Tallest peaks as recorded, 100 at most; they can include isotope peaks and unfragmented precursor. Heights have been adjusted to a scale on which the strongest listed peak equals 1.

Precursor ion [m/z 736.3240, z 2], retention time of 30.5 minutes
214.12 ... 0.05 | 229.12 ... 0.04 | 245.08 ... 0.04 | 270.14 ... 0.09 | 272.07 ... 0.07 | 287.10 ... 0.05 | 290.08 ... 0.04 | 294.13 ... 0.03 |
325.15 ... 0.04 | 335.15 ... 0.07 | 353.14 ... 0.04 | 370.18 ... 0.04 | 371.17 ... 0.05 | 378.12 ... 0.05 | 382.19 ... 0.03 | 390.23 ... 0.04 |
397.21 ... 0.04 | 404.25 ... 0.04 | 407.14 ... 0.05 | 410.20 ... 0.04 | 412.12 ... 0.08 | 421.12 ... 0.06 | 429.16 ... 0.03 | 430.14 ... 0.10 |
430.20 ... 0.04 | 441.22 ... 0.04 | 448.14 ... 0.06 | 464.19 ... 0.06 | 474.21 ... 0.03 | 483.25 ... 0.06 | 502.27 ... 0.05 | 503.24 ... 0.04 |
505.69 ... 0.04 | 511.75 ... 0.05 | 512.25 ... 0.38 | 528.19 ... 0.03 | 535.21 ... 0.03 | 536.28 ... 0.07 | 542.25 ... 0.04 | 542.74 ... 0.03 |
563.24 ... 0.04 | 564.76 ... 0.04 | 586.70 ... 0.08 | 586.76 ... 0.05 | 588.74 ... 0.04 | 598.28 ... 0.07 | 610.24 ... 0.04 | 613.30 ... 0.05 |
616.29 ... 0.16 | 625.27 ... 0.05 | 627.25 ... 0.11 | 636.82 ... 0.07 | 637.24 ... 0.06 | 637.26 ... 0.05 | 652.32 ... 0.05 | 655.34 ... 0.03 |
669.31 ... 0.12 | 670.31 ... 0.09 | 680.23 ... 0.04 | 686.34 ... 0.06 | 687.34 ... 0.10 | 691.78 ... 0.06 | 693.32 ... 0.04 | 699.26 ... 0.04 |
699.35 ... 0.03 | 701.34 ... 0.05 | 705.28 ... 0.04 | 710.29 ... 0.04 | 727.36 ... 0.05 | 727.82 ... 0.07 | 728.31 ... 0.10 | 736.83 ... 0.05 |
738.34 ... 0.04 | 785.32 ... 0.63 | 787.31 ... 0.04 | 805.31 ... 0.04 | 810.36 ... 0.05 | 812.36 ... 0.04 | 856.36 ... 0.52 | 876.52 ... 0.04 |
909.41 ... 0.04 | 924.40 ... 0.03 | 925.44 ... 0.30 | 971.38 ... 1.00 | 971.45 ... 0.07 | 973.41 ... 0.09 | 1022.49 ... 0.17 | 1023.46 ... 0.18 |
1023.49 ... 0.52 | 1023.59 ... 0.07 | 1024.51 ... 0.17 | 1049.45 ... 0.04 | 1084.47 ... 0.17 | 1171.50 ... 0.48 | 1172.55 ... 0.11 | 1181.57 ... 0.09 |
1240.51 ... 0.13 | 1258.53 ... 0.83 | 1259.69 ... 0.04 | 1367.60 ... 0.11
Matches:
1) NVSSIDAGTYEC[+57.0215]R: firm
Mods: carbamidomethylation on C12
Theoretical neutral mass: 1470.6409 Da
Precursor mass error: -5.1 ppm
Matched intensity: 49%
Backbone bonds with an ion: 10 of 12
Stretches of unproven order: N1-V2, C12-R13
Peaks accounted for:
335.15 → y2
464.19 → y3
627.25 → y4
728.31 → y5
785.32 → y6
856.36 → y7
971.38 → y8
1084.47 → y9
542.74 → y9++
1171.50 → y10
1258.53 → y11
214.12 → b2
616.29 → b6
687.34 → b7
710.29 → y5-H2O
1240.51 → y11-H2O
370.18 → b4-H2O
483.25 → b5-H2O
598.28 → b6-H2O
669.31 → b7-H2O
727.82 → p-NH3++
272.07 → EC[+57.0215]-H2O internal
290.08 → EC[+57.0215] internal
670.31 → b7-H2O M+1

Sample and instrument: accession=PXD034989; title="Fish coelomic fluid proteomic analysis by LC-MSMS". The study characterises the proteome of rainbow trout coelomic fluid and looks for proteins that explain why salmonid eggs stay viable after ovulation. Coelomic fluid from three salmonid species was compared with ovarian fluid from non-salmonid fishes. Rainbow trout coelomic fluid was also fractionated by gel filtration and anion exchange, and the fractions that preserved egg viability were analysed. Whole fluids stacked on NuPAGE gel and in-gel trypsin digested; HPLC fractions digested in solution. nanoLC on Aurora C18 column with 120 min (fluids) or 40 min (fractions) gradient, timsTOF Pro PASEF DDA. Proteins were proteolysed with trypsin. Acquisition was done on timsTOF Pro.